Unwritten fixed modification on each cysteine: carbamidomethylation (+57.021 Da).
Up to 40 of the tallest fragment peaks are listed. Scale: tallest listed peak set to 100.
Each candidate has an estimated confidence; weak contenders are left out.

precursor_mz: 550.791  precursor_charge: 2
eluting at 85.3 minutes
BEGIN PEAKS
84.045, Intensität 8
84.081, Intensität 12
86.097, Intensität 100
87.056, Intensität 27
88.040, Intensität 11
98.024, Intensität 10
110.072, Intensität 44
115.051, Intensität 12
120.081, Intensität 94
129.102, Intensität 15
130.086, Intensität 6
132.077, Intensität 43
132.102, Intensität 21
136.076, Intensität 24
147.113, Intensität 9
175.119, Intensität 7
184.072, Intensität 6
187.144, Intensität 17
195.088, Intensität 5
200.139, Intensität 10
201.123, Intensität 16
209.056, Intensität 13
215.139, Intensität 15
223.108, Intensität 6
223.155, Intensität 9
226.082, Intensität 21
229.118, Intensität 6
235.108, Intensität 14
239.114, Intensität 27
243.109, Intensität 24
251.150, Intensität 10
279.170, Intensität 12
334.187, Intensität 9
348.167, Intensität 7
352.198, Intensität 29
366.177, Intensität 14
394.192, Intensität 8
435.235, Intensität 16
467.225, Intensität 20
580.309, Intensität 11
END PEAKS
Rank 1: NQITHIDFL
P(correct): 0.30
Precursor neutral mass: 1099.567 Da
Interpreted peaks: 86.097 is Imm-L/I, 120.081 is Imm-F, 110.072 is Imm-H, 352.198 is internal-ITH, 87.056 is a(1), 239.114 is internal-TH, 243.109 is b(2), 226.082 is b(2)-NH3, 132.102 is y(1), 467.225 is internal-THID, 187.144 is internal-IT-CO, 201.123 is internal-ID-CO, 215.139 is internal-IT, 366.177 is internal-HID, 279.170 is y(2), 88.040 is Imm-D, 251.150 is internal-HI, 223.155 is internal-HI-CO, 334.187 is internal-ITH-H2O, 394.192 is y(3), 84.045 is Imm-Q-NH3, 229.118 is internal-ID

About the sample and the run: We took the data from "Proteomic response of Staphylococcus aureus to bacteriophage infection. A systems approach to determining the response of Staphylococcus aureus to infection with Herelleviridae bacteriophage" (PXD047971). Species: Staphylococcus aureus. The sample: strain: SA191REV (sequence type 239); material: cells; medium: LB. The peptides come from proteins digested with trypsin. The instrument in this experiment was Q Exactive HF.